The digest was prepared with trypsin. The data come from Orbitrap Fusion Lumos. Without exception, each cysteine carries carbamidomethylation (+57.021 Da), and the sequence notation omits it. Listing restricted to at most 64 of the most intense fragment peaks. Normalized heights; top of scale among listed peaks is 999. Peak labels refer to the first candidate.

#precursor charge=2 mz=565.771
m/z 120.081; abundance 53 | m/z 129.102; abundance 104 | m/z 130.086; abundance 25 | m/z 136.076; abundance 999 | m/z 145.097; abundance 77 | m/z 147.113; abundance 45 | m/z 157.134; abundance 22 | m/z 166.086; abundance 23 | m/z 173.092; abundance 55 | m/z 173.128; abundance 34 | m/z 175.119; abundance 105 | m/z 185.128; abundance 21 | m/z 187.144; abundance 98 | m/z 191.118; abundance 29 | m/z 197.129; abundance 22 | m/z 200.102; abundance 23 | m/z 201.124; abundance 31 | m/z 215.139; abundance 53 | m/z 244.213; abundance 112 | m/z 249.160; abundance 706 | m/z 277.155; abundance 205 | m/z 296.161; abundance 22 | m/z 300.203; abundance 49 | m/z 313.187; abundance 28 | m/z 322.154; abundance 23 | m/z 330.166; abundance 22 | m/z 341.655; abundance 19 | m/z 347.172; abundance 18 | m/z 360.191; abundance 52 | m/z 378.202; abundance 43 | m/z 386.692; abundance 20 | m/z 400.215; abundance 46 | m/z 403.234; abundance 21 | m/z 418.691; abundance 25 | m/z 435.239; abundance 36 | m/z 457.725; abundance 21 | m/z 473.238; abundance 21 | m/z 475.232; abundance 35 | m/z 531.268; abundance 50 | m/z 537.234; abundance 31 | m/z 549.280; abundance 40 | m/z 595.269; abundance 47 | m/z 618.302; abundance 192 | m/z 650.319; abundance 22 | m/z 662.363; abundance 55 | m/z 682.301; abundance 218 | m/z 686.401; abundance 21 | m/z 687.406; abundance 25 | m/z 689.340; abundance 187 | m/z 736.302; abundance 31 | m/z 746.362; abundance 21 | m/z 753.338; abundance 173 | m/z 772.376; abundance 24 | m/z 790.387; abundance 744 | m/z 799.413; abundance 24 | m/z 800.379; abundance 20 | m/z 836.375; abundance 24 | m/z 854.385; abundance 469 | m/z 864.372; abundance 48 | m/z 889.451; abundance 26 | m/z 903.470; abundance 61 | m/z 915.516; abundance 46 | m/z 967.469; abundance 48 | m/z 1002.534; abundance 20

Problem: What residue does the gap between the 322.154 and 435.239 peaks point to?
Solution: The observed gap, 113.085, agrees with the residue mass of leucine or isoleucine (L/I), 113.084.

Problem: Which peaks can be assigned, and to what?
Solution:
175.119  y_1 +R
322.154  y_2 +M[Oxidation]
435.239  y_3 +I
595.269  y_4 +C
682.301  y_5 +S
341.655  y_5^2
753.338  y_6 +A
854.385  y_7 +T
967.469  y_8 +L
277.155  b_2 +YL
378.202  b_3 +T
531.268  y_4-CH4SO
618.302  y_5-CH4SO
689.340  y_6-CH4SO
790.387  y_7-CH4SO
836.375  y_7-H2O
418.691  y_7-H2O^2
903.470  y_8-CH4SO
475.232  y_8-H2O^2
360.191  b_3-H2O
249.160  a_2
145.097  int. TA-CO
173.092  int. TA
187.144  int. LT-CO
197.129  int. LT-H2O
215.139  int. LT
136.076  Y immonium

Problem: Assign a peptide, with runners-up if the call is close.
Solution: {"YLTASCIM[Oxidation]R": "99%"}